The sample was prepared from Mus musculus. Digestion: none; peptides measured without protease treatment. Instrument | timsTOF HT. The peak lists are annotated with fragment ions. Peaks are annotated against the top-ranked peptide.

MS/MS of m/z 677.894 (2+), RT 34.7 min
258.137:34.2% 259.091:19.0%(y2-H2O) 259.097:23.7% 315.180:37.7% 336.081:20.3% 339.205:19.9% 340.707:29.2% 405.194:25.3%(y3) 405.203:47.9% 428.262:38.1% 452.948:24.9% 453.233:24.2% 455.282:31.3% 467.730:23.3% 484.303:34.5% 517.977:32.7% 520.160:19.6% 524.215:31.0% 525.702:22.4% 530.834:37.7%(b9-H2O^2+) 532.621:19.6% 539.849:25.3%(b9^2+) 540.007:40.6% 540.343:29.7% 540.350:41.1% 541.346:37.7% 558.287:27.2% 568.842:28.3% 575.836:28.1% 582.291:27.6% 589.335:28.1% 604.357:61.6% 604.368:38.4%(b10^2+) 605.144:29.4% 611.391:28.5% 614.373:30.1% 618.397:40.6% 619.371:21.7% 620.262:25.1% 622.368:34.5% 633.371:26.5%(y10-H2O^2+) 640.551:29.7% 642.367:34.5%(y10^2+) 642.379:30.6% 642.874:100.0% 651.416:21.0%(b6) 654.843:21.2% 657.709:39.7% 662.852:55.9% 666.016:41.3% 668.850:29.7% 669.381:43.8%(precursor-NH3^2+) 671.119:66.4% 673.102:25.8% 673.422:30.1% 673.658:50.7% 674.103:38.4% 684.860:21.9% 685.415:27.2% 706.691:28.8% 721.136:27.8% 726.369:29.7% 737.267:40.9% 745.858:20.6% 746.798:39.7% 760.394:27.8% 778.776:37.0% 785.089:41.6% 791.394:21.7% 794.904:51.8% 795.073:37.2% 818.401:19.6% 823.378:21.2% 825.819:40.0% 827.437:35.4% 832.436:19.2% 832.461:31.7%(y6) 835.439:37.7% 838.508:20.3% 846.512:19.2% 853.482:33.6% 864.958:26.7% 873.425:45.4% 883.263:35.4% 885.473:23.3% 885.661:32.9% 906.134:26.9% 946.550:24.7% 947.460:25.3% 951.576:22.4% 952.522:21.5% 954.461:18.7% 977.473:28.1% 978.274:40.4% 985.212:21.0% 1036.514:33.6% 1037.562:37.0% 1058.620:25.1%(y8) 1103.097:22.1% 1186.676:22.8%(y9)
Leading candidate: APQLLKWLKEE (high, 90%)
Formula: C64H103N15O17 | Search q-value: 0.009 | Species: Mus musculus | Precursor neutral mass: 1353.773 Da